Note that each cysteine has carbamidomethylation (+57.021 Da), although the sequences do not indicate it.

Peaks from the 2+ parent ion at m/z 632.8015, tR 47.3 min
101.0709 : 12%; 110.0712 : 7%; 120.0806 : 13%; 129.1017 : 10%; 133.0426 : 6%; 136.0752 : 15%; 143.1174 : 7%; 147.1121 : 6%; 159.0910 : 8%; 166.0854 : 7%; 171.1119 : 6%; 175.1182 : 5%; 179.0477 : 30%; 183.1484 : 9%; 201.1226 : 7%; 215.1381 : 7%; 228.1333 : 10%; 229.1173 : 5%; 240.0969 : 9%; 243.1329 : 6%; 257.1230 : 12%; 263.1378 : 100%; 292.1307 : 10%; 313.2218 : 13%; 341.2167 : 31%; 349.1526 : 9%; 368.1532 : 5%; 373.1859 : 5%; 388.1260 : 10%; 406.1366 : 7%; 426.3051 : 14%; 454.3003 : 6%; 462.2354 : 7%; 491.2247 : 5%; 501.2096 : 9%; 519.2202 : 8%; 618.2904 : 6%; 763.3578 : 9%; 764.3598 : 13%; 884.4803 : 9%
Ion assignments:
101.0709: Q immonium
120.0806: F immonium
133.0426: a1
166.0854: y1
263.1378: y2
341.2167: internal IVQ
373.1859: y3-H2O
388.1260: b4-H2O
406.1366: b4
491.2247: a5
501.2096: b5-H2O
519.2202: b5
618.2904: b6
Best candidate: CTGSIVQQQPF, probability 99%
Modifications: only the fixed ones; Share of listed intensity explained: 46%; Observed mass: 1263.588 Da; Order not fixed by the main ion series: C1-S4

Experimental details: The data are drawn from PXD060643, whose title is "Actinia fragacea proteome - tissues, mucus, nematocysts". Sample: Actinia fragacea. Recorded for this sample: extract: SDT buffer protein extract, trypsin digest. The enzyme used for digestion was trypsin. MS instrument: Q Exactive HF | fragmentation: HCD.